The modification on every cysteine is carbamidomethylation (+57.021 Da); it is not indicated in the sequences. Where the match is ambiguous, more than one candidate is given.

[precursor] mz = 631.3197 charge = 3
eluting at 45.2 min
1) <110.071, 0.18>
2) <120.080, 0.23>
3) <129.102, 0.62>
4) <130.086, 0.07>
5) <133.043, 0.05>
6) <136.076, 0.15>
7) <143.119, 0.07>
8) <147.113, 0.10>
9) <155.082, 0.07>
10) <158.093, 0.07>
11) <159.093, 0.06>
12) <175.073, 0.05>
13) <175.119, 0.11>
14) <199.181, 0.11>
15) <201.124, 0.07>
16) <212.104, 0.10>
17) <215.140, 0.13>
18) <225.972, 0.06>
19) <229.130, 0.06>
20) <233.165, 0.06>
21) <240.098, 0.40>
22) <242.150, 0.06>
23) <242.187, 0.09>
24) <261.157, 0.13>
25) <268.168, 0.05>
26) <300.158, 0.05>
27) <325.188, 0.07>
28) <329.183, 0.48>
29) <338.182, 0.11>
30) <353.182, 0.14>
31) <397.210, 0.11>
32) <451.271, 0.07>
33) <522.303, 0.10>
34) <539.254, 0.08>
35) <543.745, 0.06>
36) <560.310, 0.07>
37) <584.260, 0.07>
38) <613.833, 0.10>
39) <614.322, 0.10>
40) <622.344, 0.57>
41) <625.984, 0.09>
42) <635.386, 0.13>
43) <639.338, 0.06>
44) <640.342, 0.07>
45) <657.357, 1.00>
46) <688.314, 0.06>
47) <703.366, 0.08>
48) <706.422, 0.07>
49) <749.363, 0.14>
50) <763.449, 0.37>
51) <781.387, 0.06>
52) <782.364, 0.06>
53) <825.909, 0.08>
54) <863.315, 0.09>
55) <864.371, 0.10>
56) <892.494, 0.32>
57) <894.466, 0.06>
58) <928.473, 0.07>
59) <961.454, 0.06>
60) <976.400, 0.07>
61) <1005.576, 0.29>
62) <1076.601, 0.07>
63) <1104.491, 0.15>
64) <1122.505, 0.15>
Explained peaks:
mz,ion
147.113,y1
261.157,y2
560.310,y5
657.357,y6
329.183,y6++
242.187,b2
703.366,b6
1122.505,b11
129.102,y1-H2O
130.086,y1-NH3
639.338,y6-H2O
640.342,y6-NH3
1104.491,b11-H2O
268.168,internal IPG
300.158,internal GIE
397.210,internal PGIE
120.080,Imm-F
133.043,Imm-C(cam)
Best candidate: KIPGFCMGGSSIPGIENK
Est. probability: 90%
Elemental formula: C82H134N22O25S2 | Precursor error: +2.2 ppm | Explained intensity: 39% | Backbone bonds with an ion: 7 of 17 | Precursor neutral mass: 1890.937 Da

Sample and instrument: The sample was obtained from Scophthalmus maximus. Turbot were injected intraperitoneally with PBS, live Edwardsiella piscicida EIB202, or inactivated EIB202 to test how immune stimulation changes the liver lipid droplet proteome. Liver lipid droplets were isolated 48 hours after injection and analysed by label-free quantitative proteomics. Recorded for this sample: material: liver lipid droplets; time: 48 hours post-injection; treatment: PBS injection (control). Protease used: trypsin. Recorded with HCD fragmentation (instrument: Q Exactive HF).